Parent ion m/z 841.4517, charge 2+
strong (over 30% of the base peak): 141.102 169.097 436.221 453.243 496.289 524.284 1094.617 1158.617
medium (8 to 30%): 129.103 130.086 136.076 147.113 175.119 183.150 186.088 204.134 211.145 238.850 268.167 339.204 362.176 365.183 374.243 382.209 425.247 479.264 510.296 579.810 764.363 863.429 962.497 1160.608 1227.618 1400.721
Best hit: APLGNAPVVVDM(+15.99)QGLGK
Match confidence: very strong
Modifications: oxidation on M12; Precursor error: +1.2 ppm; Share of listed intensity explained: 88%; Protein: Beta-galactosidase (LOC101260450, A0A3Q7I5X6); Order not shown by the fragments: A1-P2, P7-V8, D11-Q13, G14-L15
Fragment ions:
129.103 → y1-H2O+
130.086 → y1-NH3+
141.102 → a2+
147.113 → y1+
169.097 → b2+
183.150 → internal PL-CO
186.088 → internal NA
204.134 → y2+
211.145 → internal PL
268.167 → internal PLG
339.204 → b4+
374.243 → y4+
382.209 → internal PLGN
425.247 → a5+
436.221 → b5-NH3+
453.243 → b5+
496.289 → a6+
524.284 → b6+
579.810 → y11++
764.363 → y7+
863.429 → y8+
962.497 → y9+
1094.617 → y11-CH4SO+
1158.617 → y11+
1400.721 → y14+

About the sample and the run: Source species: Solanum lycopersicum. Sample details: strain: Micro-Tom; material: stamens from 10 mm floral buds. The sample was digested using trypsin. Instrument: Q Exactive.